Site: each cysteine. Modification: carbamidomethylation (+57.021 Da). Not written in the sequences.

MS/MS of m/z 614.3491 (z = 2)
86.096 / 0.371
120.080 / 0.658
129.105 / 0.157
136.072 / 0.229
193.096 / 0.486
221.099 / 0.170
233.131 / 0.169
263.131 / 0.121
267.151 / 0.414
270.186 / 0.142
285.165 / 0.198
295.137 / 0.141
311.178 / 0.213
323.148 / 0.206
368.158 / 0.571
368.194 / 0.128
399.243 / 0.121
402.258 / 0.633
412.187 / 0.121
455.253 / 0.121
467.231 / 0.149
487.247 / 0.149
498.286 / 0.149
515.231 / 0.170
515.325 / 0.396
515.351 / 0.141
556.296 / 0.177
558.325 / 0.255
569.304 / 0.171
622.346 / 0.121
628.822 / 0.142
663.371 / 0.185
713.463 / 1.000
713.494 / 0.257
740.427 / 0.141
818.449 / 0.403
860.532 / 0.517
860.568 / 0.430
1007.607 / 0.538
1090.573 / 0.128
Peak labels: 515.325 y5+, 713.463 y7+ +VV, 860.532 y8+ +F, 1007.607 y9+ +F, 368.158 b3+ +GYF, 515.231 b4+ +F, 193.096 a2+, 86.096 L/I immonium, 120.080 F immonium
Peptide call: GYFFVVLGIGR
Chance of being right: 0.90
PTMs: none | Mass error: +2.0 ppm | Cleavages seen: 4 of 10 | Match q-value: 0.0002 | Source protein: Collagen alpha-3(VI) chain (COL6A3, P12111) | Protein positions: 2766-2776 | Organism: Homo sapiens | Precursor neutral mass: 1226.684 Da | Residues whose order the peaks leave open: G1-Y2, L7-R11

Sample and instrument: The sample is from Homo sapiens. Peptides were produced with trypsin as the protease. The peptides were measured on TripleTOF 5600.